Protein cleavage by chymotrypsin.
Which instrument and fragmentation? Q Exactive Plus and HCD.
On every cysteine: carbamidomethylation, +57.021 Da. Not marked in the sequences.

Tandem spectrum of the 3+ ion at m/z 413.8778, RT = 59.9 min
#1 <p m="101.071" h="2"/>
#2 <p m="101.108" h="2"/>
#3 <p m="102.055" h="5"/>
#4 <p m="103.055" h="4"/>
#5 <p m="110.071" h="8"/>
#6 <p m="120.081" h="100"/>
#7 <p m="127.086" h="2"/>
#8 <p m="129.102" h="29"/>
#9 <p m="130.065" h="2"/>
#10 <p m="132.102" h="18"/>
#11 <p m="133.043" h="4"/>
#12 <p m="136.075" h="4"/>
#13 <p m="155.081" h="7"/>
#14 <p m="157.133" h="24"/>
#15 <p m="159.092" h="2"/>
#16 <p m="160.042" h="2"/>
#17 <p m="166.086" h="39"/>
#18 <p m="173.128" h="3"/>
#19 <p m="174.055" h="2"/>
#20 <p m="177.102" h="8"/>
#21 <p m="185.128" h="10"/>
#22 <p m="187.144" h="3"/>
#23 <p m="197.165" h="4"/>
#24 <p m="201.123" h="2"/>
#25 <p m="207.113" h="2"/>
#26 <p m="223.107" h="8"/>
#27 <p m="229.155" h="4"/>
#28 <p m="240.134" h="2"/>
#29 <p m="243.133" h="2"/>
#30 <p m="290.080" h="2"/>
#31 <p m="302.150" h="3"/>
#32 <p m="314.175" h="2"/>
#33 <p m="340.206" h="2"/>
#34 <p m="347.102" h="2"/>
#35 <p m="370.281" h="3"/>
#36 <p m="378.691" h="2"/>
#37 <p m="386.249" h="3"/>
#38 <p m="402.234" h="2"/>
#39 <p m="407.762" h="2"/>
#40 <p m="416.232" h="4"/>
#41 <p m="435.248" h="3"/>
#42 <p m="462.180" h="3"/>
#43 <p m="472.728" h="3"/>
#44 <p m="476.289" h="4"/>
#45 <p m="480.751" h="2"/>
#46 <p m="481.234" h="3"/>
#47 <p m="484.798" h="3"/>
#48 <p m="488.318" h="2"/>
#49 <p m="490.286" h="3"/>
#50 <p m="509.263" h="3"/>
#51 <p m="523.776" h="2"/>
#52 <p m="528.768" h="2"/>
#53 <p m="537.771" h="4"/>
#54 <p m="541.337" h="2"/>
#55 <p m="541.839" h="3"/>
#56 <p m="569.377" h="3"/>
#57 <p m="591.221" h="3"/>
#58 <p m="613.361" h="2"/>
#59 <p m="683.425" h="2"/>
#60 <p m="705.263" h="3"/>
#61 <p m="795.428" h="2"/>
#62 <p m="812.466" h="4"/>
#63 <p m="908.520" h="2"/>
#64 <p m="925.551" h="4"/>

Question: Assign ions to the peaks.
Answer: 101.108 a_1, 102.055 imm E, 120.081 imm F, 127.086 internal-PG-CO, 129.102 b_2^2, 133.043 imm C(cam), 155.081 internal-PG, 166.086 y_1, 223.107 y_2, 290.080 internal-CE, 302.150 internal-PGF, 347.102 internal-CEG, 370.281 b_3, 416.232 b_7^2, 462.180 internal-PGFC, 480.751 b_8^2, 509.263 b_9^2, 528.768 b_10-H2O^2, 537.771 b_10^2, 591.221 internal-PGFCE

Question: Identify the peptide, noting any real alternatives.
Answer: KKIPGFCEGGF (confidence 0.99)

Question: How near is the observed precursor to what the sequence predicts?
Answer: Calc. m/z 413.8779, error -0.2 ppm.

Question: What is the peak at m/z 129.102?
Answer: That's b_2^2 at m/z 129.102, in other words the first 2 residues (KK), charge 2+.

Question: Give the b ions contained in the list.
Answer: b2, b3, b7, b8, b9 and b10.